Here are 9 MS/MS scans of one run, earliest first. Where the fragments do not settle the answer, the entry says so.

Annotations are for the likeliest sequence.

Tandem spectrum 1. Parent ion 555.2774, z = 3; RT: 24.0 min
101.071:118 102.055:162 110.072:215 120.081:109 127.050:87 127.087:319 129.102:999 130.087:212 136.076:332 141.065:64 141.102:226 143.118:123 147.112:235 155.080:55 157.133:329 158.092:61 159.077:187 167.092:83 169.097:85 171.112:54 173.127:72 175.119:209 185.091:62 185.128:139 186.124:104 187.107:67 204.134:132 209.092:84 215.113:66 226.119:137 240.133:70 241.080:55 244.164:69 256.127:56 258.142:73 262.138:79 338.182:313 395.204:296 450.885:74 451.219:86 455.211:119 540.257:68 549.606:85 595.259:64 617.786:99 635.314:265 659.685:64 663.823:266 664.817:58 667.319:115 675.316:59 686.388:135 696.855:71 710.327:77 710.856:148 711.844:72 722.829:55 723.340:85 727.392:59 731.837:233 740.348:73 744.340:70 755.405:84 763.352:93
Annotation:
175.119,y1
338.182,y2
455.211,y6^2
450.885,y10^3
740.348,y11^2
185.128,b2
755.405,b7
663.823,b11^2
158.092,y1-NH3
617.786,y9-NH3^2
667.319,y10-NH3^2
731.837,y11-NH3^2
157.133,a2
549.606,p-NH3^3
102.055,imm E
136.076,imm Y
451.219,y10^3+i
Best hit: AIEVGRENRED(+57.02)YR (prob. 20%); else AIEVGRENRE(+57.02)DYR (prob. 20%)

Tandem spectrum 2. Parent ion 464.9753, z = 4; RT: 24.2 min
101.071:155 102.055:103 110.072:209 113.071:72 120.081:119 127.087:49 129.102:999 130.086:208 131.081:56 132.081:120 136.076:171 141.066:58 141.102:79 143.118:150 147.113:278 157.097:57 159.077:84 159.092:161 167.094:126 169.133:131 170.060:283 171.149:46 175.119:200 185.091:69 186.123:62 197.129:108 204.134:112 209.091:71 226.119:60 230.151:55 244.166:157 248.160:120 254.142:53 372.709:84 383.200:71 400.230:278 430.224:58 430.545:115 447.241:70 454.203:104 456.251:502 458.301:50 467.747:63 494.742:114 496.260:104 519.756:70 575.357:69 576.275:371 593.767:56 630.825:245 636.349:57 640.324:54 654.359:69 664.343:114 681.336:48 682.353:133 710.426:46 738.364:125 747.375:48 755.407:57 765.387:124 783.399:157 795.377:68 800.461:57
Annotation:
175.119,y1
400.230,y3
738.364,y6
467.747,y8^2
681.336,y12^2
383.200,y3-NH3
101.071,imm Q
110.072,imm H
159.092,imm W
Best hit: WATHGE(+57.02)PSPVNSHPQR (prob. 25%); else WATH(+57.02)GEPSPVNSHPQR (prob. 5%)

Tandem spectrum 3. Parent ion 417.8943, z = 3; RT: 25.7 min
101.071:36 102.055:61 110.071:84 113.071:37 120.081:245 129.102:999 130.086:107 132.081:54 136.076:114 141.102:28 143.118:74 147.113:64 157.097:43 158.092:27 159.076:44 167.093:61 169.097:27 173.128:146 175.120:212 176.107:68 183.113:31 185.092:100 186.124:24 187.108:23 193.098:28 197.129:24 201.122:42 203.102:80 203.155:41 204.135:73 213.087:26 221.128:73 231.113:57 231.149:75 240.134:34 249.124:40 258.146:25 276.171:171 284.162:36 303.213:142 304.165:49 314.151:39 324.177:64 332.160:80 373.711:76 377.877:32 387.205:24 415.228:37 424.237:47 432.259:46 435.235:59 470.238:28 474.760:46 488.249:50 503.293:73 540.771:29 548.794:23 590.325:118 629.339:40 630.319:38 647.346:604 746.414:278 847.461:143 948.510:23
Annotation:
175.120,y1
303.213,y2
432.259,y3
503.293,y4
590.325,y5
647.346,y6
324.177,y6^2
746.414,y7
373.711,y7^2
847.461,y8
424.237,y8^2
948.510,y9
474.760,y9^2
157.097,b1
304.165,b2
158.092,y1-NH3
415.228,y3-NH3
629.339,y6-H2O
630.319,y6-NH3
387.205,b3-H2O
488.249,b4-H2O
129.102,a1
276.171,a2
159.076,int. SA
173.128,int. TV-CO
183.113,int. TV-H2O
185.092,int. TT-H2O
201.122,int. TV
203.102,int. TT
221.128,int. FT-CO
231.113,int. FT-H2O
240.134,int. EK-H2O
249.124,int. FT
258.146,int. EK
102.055,imm E
120.081,imm F
Best hit: (+57.02)-VFTTVGSAEKR (prob. 90%)

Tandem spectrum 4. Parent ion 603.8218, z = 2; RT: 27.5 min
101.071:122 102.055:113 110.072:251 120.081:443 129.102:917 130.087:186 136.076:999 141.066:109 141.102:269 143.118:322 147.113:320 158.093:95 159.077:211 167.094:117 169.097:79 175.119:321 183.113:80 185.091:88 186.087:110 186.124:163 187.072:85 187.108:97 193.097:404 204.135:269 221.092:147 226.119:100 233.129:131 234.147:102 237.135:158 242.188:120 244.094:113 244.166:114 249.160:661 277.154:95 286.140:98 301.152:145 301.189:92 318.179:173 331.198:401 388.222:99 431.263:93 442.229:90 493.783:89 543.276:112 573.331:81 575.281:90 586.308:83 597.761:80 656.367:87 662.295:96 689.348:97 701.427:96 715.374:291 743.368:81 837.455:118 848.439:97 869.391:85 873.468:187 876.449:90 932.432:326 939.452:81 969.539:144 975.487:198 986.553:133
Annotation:
147.113,y1
234.147,y2
331.198,y3
573.331,y5
701.427,y6
873.468,y7
986.553,y8
493.783,y8^2
221.092,b2
876.449,b7
129.102,y1-H2O
130.087,y1-NH3
442.229,y4-H2O
969.539,y8-NH3
193.097,a2
543.276,int. D(+57.02)KLE
102.055,imm E
136.076,imm Y
Best hit: GYLD(+57.02)KLEPSK (prob. 70%)

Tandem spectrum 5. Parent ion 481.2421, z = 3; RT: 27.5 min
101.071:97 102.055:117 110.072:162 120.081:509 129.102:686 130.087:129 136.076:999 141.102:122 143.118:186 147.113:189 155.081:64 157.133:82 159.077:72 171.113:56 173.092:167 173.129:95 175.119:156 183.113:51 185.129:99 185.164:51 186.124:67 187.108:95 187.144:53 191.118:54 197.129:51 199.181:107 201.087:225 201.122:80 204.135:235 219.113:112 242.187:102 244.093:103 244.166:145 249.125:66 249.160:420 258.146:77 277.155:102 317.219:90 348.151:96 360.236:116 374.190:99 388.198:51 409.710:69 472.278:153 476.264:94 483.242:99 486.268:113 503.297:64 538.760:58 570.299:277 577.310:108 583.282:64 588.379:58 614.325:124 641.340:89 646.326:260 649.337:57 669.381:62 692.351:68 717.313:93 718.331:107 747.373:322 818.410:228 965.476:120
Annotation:
147.113,y1
646.326,y5
747.373,y6
374.190,y6^2
818.410,y7
409.710,y7^2
965.476,y8
483.242,y8^2
583.282,y10^2
277.155,b2
129.102,y1-H2O
130.087,y1-NH3
538.760,y9-H2O^2
249.160,a2
102.055,imm E
120.081,imm F
136.076,imm Y
Best hit: YLAEFATGND(+57.02)RK (prob. 50%)

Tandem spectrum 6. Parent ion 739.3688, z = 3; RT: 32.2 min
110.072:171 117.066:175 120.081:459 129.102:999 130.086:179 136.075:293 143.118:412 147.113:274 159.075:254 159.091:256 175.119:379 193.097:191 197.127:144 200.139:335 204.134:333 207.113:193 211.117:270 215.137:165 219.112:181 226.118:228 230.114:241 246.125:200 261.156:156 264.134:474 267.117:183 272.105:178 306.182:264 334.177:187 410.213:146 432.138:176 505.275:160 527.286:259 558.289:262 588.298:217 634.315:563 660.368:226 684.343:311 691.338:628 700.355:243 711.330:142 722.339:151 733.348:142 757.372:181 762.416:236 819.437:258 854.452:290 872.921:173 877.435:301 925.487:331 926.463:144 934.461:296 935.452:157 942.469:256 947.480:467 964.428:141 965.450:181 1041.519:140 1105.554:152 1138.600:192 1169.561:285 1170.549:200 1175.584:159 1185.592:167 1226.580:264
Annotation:
175.119,y1
634.315,y6
762.416,y7
877.435,y8
1105.554,y10
872.921,y16^2
684.343,b6
854.452,b8
925.487,b9
1226.580,b11
934.461,b17^2
211.117,b2-NH3
120.081,imm F
Best hit: ARPFPDGLAE(+57.02)DIDKGEVSSR (prob. 40%); else ARPFPDGLAEDIDKGE(+57.02)VSSR (prob. 15%); else ARPFPDGLAED(+57.02)IDKGEVSSR (prob. 5%)

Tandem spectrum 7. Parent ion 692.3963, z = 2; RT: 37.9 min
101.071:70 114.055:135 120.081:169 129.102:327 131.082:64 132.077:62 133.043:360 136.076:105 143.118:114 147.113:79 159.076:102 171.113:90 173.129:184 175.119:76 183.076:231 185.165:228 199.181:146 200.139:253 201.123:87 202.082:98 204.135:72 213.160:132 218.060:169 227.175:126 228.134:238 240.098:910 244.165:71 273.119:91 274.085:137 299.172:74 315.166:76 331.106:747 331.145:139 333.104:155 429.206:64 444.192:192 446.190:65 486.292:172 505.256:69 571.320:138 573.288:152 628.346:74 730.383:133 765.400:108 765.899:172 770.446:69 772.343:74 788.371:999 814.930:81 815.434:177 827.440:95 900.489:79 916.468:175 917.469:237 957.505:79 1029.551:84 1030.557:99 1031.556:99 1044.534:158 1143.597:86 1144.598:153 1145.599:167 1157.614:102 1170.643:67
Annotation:
175.119,y1
571.320,y5
957.505,y8
1044.534,y9
1157.614,y10
227.175,b2
199.181,a2
Best hit: LLLSSE(+57.02)IPIEGR (prob. 35%)

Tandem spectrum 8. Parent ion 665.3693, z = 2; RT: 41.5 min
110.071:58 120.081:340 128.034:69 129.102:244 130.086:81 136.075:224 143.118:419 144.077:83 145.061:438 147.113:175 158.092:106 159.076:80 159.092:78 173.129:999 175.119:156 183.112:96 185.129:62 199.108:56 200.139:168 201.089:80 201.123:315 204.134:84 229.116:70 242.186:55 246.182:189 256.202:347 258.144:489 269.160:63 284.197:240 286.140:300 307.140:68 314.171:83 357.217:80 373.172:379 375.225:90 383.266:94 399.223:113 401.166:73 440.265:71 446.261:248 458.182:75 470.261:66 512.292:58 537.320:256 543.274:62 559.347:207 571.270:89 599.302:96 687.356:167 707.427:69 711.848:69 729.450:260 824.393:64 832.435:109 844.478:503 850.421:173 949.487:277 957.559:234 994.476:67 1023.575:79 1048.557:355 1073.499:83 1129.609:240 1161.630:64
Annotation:
147.113,y1
246.182,y2
375.225,y3
446.261,y4
559.347,y5
729.450,y7
844.478,y8
957.559,y9
1129.609,y10
201.123,b2
373.172,b3
129.102,y1-H2O
130.086,y1-NH3
357.217,y3-H2O
183.112,b2-H2O
173.129,a2
284.197,int. GII
286.140,int. LDG
314.171,int. IAE
399.223,int. LD(+57.02)L
401.166,int. D(+57.02)LD
Best hit: SLD(+57.02)LDGIIAEVK (prob. 75%)

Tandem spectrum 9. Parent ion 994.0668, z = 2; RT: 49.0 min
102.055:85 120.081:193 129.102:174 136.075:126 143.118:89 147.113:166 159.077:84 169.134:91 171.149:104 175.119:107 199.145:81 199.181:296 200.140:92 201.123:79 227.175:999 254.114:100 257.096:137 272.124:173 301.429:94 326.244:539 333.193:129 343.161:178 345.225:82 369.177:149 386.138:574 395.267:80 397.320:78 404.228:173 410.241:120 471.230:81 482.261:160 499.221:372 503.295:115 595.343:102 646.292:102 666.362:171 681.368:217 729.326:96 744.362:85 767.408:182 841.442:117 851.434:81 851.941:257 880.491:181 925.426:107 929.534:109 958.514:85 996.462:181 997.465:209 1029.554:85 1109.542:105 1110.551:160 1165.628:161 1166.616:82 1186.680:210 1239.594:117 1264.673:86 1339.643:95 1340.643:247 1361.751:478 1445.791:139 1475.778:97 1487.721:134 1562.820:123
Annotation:
147.113,y1
333.193,y2
404.228,y3
503.295,y4
666.362,y5
767.408,y6
880.491,y7
1165.628,y9
1264.673,y10
1361.751,y11
681.368,y11^2
1475.778,y12
1562.820,y13
227.175,b2
326.244,b3
129.102,y1-H2O
199.181,a2
369.177,int. PVD(+57.02)
482.261,int. PVD(+57.02)I
595.343,int. PVD(+57.02)IL
136.075,imm Y
Best hit: LLVVSNPVD(+57.02)ILTYVAWK (prob. 75%)

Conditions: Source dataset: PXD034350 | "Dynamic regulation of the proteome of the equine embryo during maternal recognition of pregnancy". In terms of species, the sample is from Equus caballus. The study examines how the proteome and transcriptome of the equine embryo change during maternal recognition of pregnancy. Embryos were collected by uterine flushing from mares on days 10 to 13 after ovulation, and proteins were compared mainly between small (≤5 mm) and large (≥7 mm) embryos. Embryo samples concentrated on 10K Amicon filters, short SDS-PAGE, in-gel reduction, alkylation, LysC and trypsin digestion; nano-LC on a 50 cm C18 EasySpray column coupled to a Q Exactive HF-X, data-dependent acquisition, MaxQuant analysis. Sample conditions: material: embryo (conceptus). Proteins were digested with trypsin. Fragment ions were generated by HCD.